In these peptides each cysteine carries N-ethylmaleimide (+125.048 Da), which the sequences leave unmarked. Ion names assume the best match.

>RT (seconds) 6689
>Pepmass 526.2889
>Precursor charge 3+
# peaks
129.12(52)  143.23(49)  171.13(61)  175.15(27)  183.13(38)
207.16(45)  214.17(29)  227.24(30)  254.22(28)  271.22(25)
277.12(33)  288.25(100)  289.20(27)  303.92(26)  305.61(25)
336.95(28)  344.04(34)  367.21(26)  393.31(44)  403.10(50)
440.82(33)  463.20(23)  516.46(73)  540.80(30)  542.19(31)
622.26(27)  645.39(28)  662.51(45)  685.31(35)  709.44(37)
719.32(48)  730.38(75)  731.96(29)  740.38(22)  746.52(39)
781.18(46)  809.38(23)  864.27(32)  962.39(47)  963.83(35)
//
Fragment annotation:
* 175.15 = y1 +R
* 288.25 = y2 +L
* 403.10 = y3 +D
* 516.46 = y4 +L
* 730.38 = y6 +DV
* 303.92 = b4^2
* 719.32 = b5 +L
* 962.39 = b7 +QD
* 645.39 = b10^2 +VLD
* 271.22 = y2-17
Top hit: (+42.01)-IRFM(+15.99)LQDVLDLR (0.90)
Chemical formula: C70H117N19O20S
Bonds covered: 8 of 11
Order not shown by the fragments: I1-M4

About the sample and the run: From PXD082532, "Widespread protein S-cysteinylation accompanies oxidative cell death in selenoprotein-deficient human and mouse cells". Organisms in this study: Homo sapiens and Mus musculus. Experimental condition: extract: in-gel tryptic digest. The proteins had been digested by trypsin. Peptides were fragmented with HCD and the spectra were recorded on Orbitrap Fusion Lumos. Fragment m/z values are accurate only to about 0.5.